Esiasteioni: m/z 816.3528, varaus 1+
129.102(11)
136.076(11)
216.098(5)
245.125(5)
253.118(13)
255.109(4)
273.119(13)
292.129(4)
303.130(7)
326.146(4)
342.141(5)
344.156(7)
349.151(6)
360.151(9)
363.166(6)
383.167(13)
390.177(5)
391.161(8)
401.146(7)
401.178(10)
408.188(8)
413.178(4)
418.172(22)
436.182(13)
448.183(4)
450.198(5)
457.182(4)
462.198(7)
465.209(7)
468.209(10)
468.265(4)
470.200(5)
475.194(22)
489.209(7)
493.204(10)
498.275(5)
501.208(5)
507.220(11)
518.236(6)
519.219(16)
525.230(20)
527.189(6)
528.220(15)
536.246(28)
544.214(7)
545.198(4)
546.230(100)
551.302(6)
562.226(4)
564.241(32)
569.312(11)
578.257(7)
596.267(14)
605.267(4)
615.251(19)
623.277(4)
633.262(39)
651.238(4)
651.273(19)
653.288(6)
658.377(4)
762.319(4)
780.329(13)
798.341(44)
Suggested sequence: YGAGSGASF (very strong, 99%)
Modifications: none
Formula: C36H49N9O13
Monoisotopic mass: 815.3450 Da
Precursor error: +0.7 ppm
Share of listed intensity explained: 65%
Protein match: Homeobox protein Hox-B7 (HOXB7, P09629)
Position in protein: 43-51
Neutral mass: 815.346 Da
Stretches of unproven order: none
Identified fragments:
129.102(11) <unknown>
136.076(11) <Y immonium>
216.098(5) <AGS internal>
245.125(5) <unknown>
253.118(13) <y2>
255.109(4) <unknown>
273.119(13) <GAGS internal>
292.129(4) <b3>
303.130(7) <SGAS internal>
326.146(4) <unknown>
342.141(5) <unknown>
344.156(7) <unknown>
349.151(6) <b4>
360.151(9) <unknown>
363.166(6) <y4-H2O>
383.167(13) <unknown>
390.177(5) <unknown>
391.161(8) <unknown>
401.146(7) <unknown>
401.178(10) <unknown>
408.188(8) <a5>
413.178(4) <unknown>
418.172(22) <b5-H2O>
436.182(13) <b5>
448.183(4) <unknown>
450.198(5) <y5-H2O>
457.182(4) <unknown>
462.198(7) <unknown>
465.209(7) <a6>
468.209(10) <y5>
468.265(4) <unknown>
470.200(5) <unknown>
475.194(22) <b6-H2O>
489.209(7) <unknown>
493.204(10) <b6>
498.275(5) <unknown>
501.208(5) <unknown>
507.220(11) <y6-H2O>
518.236(6) <unknown>
519.219(16) <unknown>
525.230(20) <y6>
527.189(6) <unknown>
528.220(15) <unknown>
536.246(28) <a7>
544.214(7) <unknown>
545.198(4) <unknown>
546.230(100) <b7-H2O>
551.302(6) <unknown>
562.226(4) <unknown>
564.241(32) <b7>
569.312(11) <unknown>
578.257(7) <y7-H2O>
596.267(14) <y7>
605.267(4) <unknown>
615.251(19) <unknown>
623.277(4) <a8>
633.262(39) <b8-H2O>
651.238(4) <unknown>
651.273(19) <b8>
653.288(6) <y8>
658.377(4) <unknown>
762.319(4) <unknown>
780.329(13) <unknown>
798.341(44) <precursor-H2O>

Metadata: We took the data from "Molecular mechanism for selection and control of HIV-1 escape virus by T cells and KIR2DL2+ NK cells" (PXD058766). The study's record names Homo sapiens and Human immunodeficiency virus 1. Recorded for this sample: strain: CD4.221-C*12:02; material: B lymphoblastoid cells; treatment: HIV-1 NL4-3 PolV472A infection; genotype: virus Pol V472A mutant; time: 3 days post infection; extract: HLA class I peptides (W6/32 immunoprecipitation); fraction: odd fraction pool. Measurement was carried out with no protease digestion. Acquired on Q Exactive HF.